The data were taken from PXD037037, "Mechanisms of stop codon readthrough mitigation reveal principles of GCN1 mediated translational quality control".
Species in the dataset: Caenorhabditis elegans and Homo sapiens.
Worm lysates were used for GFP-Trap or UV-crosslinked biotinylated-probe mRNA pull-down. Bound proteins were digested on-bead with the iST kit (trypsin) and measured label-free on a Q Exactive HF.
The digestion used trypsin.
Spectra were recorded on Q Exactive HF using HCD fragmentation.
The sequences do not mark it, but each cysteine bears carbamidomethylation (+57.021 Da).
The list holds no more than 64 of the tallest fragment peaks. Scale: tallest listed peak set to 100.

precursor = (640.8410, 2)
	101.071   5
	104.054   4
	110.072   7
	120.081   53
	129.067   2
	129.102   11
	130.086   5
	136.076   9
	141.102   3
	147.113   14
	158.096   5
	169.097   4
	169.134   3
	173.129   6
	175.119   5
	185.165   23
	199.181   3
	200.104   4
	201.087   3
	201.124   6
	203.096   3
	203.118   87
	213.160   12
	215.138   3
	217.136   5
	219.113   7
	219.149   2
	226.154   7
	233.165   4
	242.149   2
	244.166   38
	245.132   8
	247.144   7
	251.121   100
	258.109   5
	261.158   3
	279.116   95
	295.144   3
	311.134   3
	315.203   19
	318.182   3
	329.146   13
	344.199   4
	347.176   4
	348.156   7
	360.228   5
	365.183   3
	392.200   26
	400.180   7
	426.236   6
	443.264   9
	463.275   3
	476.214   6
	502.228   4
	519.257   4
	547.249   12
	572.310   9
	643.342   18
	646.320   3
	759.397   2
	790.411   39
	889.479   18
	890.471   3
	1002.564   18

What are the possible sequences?
FMLVFAEQAPK
Confidence in the match: firm

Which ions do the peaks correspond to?
101.071,imm(Q)
104.054,imm(M)
120.081,imm(F)
129.102,y1-H2O
130.086,y1-NH3
141.102,int AP-CO
147.113,y1
169.097,int AP
185.165,int LV-CO
200.104,int QA
201.087,int AE
213.160,int LV
217.136,int ML-CO
219.113,int FA
219.149,int VF-CO
226.154,y2-H2O
244.166,y2
245.132,int ML
247.144,int VF
251.121,a2
258.109,int EQ
279.116,b2
311.134,int AEQ-H2O
315.203,y3
318.182,int VFA
329.146,int AEQ
344.199,int MLV
348.156,int FAE
360.228,int LVF
392.200,b3
400.180,int AEQA
426.236,y4-NH3
443.264,y4
476.214,int FAEQ
572.310,y5
643.342,y6
790.411,y7
889.479,y8
1002.564,y9